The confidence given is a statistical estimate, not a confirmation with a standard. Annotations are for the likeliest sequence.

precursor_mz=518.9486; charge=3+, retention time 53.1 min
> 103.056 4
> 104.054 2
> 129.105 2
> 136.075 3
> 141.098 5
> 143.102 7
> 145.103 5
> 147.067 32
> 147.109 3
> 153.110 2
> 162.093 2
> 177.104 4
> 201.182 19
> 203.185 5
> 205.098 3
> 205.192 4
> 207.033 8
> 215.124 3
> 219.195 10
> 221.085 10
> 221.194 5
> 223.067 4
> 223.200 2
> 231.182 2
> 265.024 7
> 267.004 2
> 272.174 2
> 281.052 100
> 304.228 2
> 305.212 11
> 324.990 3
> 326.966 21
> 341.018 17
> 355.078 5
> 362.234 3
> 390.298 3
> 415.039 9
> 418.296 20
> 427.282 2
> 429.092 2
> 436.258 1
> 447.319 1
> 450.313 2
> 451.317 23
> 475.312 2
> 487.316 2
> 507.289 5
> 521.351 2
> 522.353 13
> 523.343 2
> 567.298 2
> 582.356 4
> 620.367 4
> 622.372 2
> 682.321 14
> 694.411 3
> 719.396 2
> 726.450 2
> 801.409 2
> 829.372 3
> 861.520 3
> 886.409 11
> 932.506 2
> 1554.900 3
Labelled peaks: 451.317 -> y1 +K[+304.2054] | 522.353 -> y2 +A | 726.450 -> y4 +GF | 418.296 -> b1 +[+304.2054]-I | 567.298 -> b2 +C[+45.9877] | 682.321 -> b3 +D | 886.409 -> b5 +FG | 390.298 -> a1 | 305.212 -> tag ion
Leading candidate: [+304.2054]-IC[+45.9877]DFGFAK[+304.2054]
Confidence in the match: 0.50
Runners-up: [+304.2054]-LC[+45.9877]DFGFAK[+304.2054] [0.50]
These differ only by I and L, which have the same mass.

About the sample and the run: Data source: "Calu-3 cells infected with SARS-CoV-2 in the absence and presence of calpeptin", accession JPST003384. Derived from Homo sapiens. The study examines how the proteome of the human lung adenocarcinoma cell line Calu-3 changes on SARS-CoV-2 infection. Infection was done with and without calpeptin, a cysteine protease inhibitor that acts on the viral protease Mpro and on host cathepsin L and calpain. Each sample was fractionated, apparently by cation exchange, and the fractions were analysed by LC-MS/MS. Experimental condition: strain: Calu-3; material: cells. Proteolytic enzyme: trypsin. The instrument used was TripleTOF 5600.